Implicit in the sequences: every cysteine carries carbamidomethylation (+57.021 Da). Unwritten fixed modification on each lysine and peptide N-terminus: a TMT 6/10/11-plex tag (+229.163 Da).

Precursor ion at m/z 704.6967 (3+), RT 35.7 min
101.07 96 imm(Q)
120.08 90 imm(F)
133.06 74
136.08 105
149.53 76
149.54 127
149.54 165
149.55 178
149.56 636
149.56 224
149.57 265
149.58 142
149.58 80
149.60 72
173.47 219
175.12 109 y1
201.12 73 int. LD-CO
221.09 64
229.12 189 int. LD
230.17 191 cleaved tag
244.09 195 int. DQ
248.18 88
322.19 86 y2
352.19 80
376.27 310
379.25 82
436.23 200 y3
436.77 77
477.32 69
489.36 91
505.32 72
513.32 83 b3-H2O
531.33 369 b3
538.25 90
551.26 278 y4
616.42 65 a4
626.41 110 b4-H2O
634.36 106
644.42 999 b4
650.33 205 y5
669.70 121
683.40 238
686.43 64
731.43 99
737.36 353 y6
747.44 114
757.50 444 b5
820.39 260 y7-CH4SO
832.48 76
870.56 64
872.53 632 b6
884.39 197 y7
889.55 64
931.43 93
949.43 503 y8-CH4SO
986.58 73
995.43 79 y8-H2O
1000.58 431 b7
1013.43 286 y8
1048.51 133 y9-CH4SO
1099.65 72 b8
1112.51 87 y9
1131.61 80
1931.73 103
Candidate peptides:
1. VTTLLDQVEM[+15.9949]SVDNFR - 99%
Backbone bonds with an ion: 13 of 15 | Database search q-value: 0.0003 | Precursor neutral mass: 2111.068 Da | Residues the ladder does not order: V1-T3

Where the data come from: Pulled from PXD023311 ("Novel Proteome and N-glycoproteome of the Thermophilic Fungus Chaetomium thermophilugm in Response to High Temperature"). Species sampled: Thermochaetoides thermophila. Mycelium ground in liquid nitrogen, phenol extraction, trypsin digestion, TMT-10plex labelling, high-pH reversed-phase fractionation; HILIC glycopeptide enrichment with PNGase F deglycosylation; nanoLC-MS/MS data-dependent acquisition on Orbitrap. The sample: strain: CGMCC 3.17990; material: mycelium; medium: CCM medium; time: 3 days growth; temperature: 30, 50 and 55 °C mixed in one TMT set; fraction: 4. Proteins were digested with trypsin. Measured on Q Exactive Plus (HCD).